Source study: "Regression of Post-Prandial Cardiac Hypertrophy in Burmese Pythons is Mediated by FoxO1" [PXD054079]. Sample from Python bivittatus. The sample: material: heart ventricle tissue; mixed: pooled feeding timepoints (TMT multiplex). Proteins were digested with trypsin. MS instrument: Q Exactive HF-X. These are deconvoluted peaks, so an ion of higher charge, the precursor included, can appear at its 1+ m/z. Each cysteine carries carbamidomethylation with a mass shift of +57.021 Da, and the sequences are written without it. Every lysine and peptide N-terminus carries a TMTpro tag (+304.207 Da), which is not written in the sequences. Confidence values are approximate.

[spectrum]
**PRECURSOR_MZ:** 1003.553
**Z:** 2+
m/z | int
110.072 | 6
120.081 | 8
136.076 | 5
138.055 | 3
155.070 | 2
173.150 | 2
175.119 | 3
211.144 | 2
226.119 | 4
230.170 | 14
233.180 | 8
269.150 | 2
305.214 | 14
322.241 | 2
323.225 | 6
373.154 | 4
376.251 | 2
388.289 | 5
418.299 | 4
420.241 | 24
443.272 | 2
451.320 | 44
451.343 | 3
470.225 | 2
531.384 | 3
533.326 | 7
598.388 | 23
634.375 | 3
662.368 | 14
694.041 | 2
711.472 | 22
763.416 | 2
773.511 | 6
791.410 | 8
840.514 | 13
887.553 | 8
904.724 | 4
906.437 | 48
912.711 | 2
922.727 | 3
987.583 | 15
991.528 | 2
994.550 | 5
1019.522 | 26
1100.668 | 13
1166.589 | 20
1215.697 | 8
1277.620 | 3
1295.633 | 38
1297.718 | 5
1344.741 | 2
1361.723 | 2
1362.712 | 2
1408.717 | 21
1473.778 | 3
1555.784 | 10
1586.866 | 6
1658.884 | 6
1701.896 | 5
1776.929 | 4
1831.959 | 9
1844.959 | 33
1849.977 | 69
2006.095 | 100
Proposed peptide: DLEEDLFELFK
Posterior probability: 0.99
Molecular formula: C81[13C]14H146N14[15N]4O28 | Stretches of unproven order: none
Peak assignments: [(451.32, "y1"), (598.39, "y2"), (711.47, "y3"), (840.51, "y4"), (987.58, "y5"), (1100.67, "y6"), (1215.70, "y7"), (1344.74, "y8"), (1473.78, "y9"), (1586.87, "y10"), (420.24, "b1"), (533.33, "b2"), (662.37, "b3"), (791.41, "b4"), (906.44, "b5"), (1019.52, "b6"), (1166.59, "b7"), (1295.63, "b8"), (1408.72, "b9"), (1555.78, "b10"), (1277.62, "b8-H2O"), (634.38, "a3"), (763.42, "a4"), (991.53, "a6"), (994.55, "precursor-H2O 2+"), (2006.10, "precursor"), (120.08, "Imm-F"), (305.21, "tag ion")]